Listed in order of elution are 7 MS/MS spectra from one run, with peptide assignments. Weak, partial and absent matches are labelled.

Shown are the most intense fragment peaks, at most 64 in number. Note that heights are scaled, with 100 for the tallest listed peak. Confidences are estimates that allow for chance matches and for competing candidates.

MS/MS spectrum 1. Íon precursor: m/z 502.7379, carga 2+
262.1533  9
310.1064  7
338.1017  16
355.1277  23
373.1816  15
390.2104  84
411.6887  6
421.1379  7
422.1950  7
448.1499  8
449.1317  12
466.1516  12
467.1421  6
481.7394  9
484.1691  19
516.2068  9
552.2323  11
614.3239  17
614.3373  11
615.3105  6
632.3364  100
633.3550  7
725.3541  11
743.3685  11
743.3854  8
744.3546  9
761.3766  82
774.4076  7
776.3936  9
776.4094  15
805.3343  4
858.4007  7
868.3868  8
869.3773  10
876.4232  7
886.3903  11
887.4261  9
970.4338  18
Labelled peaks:
| m/z | ion |
|---|---|
| 262.1533 | y2 |
| 355.1277 | b3-18 |
| 373.1816 | y3-17 |
| 390.2104 | y3 |
| 484.1691 | b4-18 |
| 614.3239 | y5-18 |
| 615.3105 | y5-17 |
| 632.3364 | y5 |
| 743.3685 | y6-18 |
| 744.3546 | y6-17 |
| 761.3766 | y6 |
| 858.4007 | y7-17 |
Peptide: ENEELQSR
Assignment confidence: leaning, 80%
Also possible: none

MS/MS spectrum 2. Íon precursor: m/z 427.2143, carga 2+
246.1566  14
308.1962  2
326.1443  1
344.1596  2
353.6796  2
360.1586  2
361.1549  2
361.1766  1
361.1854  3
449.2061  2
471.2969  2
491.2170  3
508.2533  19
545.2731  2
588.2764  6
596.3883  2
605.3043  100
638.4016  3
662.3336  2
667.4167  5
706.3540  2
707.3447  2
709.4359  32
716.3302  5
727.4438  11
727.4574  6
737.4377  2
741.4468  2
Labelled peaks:
| m/z | ion |
|---|---|
| 246.1566 | y2 |
| 344.1596 | y3-17 |
| 353.6796 | y6(2+) |
| 360.1586 | int. PFD |
| 361.1854 | y3 |
| 508.2533 | y4 |
| 588.2764 | y5-17 |
| 605.3043 | y5 |
| 706.3540 | y6 |
Peptide: FTPFDAR
Assignment confidence: fairly confident, 95%
Also possible: none
Bonds covered: 5 of 6

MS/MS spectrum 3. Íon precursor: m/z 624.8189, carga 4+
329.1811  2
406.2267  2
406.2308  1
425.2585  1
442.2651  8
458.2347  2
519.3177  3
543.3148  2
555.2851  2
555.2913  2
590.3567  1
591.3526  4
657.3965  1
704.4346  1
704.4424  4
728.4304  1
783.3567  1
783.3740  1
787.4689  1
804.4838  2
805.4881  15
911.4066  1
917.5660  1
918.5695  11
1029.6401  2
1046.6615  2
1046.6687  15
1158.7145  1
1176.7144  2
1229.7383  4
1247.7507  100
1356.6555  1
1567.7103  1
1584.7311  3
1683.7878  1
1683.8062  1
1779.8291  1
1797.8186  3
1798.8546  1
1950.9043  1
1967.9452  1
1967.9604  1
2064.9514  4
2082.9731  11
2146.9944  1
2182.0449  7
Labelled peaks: no ion series assigned
Peptide: no reliable match
Seems to contain ions of: AEKITLALATSK, charge 2, m/z 623.38; its peaks: b3 329.1811, y4 406.2308, b4 442.2651, y5 519.3177, b5 543.3148, y8 804.4838, y9 917.5660

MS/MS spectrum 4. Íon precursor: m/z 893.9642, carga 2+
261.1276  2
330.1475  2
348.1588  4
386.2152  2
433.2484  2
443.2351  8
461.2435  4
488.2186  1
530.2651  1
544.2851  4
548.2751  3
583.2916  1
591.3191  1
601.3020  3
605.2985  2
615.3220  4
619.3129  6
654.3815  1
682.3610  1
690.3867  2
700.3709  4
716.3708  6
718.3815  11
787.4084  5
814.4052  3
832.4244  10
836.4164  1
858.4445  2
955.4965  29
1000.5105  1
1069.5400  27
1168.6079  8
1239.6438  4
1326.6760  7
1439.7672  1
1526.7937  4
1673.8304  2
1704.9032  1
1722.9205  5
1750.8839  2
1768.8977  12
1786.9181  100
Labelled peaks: no ion series assigned
Peptide: no reliable match

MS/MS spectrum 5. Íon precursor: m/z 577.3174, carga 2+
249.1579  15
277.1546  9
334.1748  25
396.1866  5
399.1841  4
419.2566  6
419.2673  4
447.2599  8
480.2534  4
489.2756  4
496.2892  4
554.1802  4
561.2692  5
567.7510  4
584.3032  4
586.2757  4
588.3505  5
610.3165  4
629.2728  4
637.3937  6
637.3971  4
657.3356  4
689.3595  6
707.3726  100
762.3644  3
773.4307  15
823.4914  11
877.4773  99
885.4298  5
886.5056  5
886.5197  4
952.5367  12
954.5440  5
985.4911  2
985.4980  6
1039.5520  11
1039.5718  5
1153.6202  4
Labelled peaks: no ion series assigned
Peptide: unassigned

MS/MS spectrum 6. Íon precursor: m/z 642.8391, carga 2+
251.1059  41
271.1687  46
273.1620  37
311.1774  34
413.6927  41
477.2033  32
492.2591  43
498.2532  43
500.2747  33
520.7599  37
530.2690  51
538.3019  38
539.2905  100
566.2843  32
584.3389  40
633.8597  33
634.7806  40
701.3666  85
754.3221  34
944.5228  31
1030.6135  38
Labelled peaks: no ion series assigned
Peptide: no peptide assigned

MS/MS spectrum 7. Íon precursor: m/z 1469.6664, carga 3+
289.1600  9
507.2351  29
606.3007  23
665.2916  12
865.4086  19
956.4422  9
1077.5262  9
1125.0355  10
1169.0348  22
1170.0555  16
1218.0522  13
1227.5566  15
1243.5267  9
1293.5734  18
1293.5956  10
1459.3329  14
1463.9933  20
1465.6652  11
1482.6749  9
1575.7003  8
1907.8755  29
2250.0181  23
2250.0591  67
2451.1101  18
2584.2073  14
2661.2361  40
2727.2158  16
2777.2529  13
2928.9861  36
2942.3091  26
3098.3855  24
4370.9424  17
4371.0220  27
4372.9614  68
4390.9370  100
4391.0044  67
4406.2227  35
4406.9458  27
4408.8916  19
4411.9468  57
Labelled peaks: no ion series assigned
Peptide: unidentified

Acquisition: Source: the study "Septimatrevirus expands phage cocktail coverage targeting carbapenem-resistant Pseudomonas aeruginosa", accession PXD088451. Enzyme: trypsin. The instrument used was timsTOF HT.